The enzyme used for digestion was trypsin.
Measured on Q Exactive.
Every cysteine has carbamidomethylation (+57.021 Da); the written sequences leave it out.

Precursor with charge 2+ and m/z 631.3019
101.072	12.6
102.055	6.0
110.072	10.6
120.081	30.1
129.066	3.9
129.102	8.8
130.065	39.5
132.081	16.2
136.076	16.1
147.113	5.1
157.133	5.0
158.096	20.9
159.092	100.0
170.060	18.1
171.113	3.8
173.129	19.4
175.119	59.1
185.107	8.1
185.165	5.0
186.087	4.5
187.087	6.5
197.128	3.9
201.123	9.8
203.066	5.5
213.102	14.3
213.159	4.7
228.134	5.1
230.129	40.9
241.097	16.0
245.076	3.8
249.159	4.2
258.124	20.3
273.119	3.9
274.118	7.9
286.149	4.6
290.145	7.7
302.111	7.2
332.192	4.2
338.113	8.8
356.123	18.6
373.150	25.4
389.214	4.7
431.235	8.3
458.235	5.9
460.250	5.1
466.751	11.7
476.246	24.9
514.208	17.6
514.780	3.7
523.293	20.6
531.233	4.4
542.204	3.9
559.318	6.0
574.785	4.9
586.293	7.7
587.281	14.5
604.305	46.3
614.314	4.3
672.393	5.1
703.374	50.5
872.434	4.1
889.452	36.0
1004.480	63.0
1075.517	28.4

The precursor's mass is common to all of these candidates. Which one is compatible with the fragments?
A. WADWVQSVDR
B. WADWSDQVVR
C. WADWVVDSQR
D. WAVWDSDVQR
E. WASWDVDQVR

Choose A, WADWVQSVDR.

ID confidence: 0.99
Annotated peaks:
159.09 immonium W
1004.48 y8
175.12 y1
703.37 y6
604.31 y5
230.13 a2
889.45 y7
1075.52 y9
373.15 b3
476.25 y4
258.12 b2
587.28 y5-NH3
101.07 immonium Q
274.12 internal-DW-CO
586.29 y5-H2O
290.15 y2
302.11 internal-DW
458.24 y4-H2O
228.13 internal-VQ
389.21 y3
872.43 y7-NH3
273.12 y2-NH3